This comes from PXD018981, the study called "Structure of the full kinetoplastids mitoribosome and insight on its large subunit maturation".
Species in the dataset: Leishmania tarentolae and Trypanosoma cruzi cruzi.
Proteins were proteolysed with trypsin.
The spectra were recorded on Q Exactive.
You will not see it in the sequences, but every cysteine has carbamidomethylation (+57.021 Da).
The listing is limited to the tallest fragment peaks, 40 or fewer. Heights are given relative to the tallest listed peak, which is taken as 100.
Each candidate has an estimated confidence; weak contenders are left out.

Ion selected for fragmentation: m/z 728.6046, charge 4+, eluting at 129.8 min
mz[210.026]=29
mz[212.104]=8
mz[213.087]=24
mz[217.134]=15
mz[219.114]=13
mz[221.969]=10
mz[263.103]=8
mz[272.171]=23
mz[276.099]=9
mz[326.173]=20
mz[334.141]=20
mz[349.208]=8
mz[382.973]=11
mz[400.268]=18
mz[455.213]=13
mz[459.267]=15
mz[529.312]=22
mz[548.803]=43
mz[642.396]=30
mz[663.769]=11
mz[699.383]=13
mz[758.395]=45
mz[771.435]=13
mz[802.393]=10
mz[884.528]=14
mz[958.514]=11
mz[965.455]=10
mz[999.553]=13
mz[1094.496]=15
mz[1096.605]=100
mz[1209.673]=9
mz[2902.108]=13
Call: TGPFDRQYEM[Oxidation]QDFALPDLELEKPR
Estimated probability: 0.99
Bond coverage: 12 of 23
From protein: Rhodanese domain-containing protein (LtaPh_3035700, A0A640KTV9)
Location: 209-232
Organism: Leishmania tarentolae
Observed mass: 2910.389 Da
Ions assigned:
mz[210.026]=29 ?
mz[212.104]=8 ?
mz[213.087]=24 PD internal
mz[217.134]=15 ?
mz[219.114]=13 FA internal
mz[221.969]=10 ?
mz[263.103]=8 FD internal
mz[272.171]=23 y2
mz[276.099]=9 ?
mz[326.173]=20 LPD internal
mz[334.141]=20 DFA internal
mz[349.208]=8 ?
mz[382.973]=11 ?
mz[400.268]=18 y3
mz[455.213]=13 PDLE internal
mz[459.267]=15 ?
mz[529.312]=22 y4
mz[548.803]=43 y9(2+)
mz[642.396]=30 y5
mz[663.769]=11 ?
mz[699.383]=13 ?
mz[758.395]=45 ?
mz[771.435]=13 y6
mz[802.393]=10 b7
mz[884.528]=14 y7
mz[958.514]=11 ?
mz[965.455]=10 b8
mz[999.553]=13 y8
mz[1094.496]=15 b9
mz[1096.605]=100 y9
mz[1209.673]=9 y10
mz[2902.108]=13 ?